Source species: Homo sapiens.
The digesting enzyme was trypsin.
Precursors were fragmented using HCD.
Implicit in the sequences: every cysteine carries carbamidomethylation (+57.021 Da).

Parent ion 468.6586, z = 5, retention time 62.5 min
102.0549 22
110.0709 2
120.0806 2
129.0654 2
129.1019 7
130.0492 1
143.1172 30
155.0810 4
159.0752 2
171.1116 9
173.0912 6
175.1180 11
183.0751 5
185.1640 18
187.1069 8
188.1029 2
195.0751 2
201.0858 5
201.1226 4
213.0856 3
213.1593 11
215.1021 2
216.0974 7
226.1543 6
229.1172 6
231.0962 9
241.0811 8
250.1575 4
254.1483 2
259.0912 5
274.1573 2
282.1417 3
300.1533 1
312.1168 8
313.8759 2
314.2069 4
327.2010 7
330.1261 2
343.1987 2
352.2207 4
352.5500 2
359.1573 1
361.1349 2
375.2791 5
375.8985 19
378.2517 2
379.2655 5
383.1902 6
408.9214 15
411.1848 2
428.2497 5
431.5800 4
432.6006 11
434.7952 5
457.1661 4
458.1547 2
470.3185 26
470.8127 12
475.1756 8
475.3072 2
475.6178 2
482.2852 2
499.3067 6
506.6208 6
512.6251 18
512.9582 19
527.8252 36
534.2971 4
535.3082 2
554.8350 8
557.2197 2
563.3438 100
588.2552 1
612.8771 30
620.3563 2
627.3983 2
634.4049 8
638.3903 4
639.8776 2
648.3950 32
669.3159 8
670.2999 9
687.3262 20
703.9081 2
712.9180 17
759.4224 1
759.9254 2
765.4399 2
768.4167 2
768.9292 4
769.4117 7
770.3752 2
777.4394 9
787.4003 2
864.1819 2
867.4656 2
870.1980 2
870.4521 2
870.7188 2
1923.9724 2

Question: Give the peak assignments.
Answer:
y1 +R: 175.1180
y4 +PAR: 499.3067
y4++: 250.1575
y5 +K: 627.3983
y5++: 314.2069
y6++ +K: 378.2517
y7++ +L: 434.7952
y8++ +A: 470.3185
y8+++: 313.8759
y9++ +D: 527.8252
y9+++: 352.2207
y10++ +A: 563.3438
y10+++: 375.8985
y11++ +V: 612.8771
y11+++: 408.9214
y12++ +A: 648.3950
y12+++: 432.6006
y13++ +E: 712.9180
y13+++: 475.6178
y14++ +E: 777.4394
b2 +VL: 213.1593
b3 +N: 327.2010
b4 +T: 428.2497
b7 +GSD: 687.3262
y4-NH3: 482.2852
y10-NH3++: 554.8350
y12-NH3++: 639.8776
y13-H2O++: 703.9081
y14-NH3++: 768.9292
b7-H2O: 669.3159
b7-NH3: 670.2999
a2: 185.1640
AV-CO internal: 143.1172
TG internal: 159.0752
AV internal: 171.1116
EA-CO internal: 173.0912
EA-H2O internal: 183.0751
DV-CO internal: 187.1069
NT-CO internal: 188.1029
EA internal: 201.0858
VE-CO internal: 201.1226
DV internal: 215.1021
NT internal: 216.0974
KP internal: 226.1543
VE internal: 229.1172
EE-CO internal: 231.0962
EE-H2O internal: 241.0811
EE internal: 259.0912
EAV-H2O internal: 282.1417
EAV internal: 300.1533
EEA-H2O internal: 312.1168
EEA internal: 330.1261
GSDV internal: 359.1573
TGSD internal: 361.1349
E immonium: 102.0549

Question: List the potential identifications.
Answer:
- VLNTGSDVEEAVADALKKPARR (almost certain)